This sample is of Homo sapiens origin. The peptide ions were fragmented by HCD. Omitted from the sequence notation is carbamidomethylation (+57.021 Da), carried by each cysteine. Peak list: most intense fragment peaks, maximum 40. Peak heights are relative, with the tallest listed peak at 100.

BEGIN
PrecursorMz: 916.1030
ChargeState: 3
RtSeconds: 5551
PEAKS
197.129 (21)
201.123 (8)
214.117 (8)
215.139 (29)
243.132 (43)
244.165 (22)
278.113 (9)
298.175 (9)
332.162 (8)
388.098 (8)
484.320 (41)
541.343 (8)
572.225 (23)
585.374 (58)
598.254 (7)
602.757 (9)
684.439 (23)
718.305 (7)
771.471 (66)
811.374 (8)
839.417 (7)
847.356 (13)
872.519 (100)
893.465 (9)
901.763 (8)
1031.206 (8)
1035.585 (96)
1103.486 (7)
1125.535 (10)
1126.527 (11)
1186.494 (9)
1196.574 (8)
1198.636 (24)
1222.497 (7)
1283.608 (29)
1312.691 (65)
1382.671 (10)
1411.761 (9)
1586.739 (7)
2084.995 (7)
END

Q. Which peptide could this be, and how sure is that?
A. IEMNTEEAANTMVNYYTSVTPVLR [0.99]

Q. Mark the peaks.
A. 197.129 -> int. PV | 201.123 -> int. VT | 214.117 -> int. VN | 215.139 -> a2+ | 243.132 -> b2+ | 278.113 -> int. NY | 298.175 -> int. VTP | 332.162 -> int. TMV | 484.320 -> y4+ | 585.374 -> y5+ | 684.439 -> y6+ | 718.305 -> b6+ | 771.471 -> y7+ | 847.356 -> b7+ | 872.519 -> y8+ | 1035.585 -> y9+ | 1103.486 -> b10+ | 1186.494 -> b11-H2O+ | 1198.636 -> y10+ | 1312.691 -> y11+ | 1411.761 -> y12+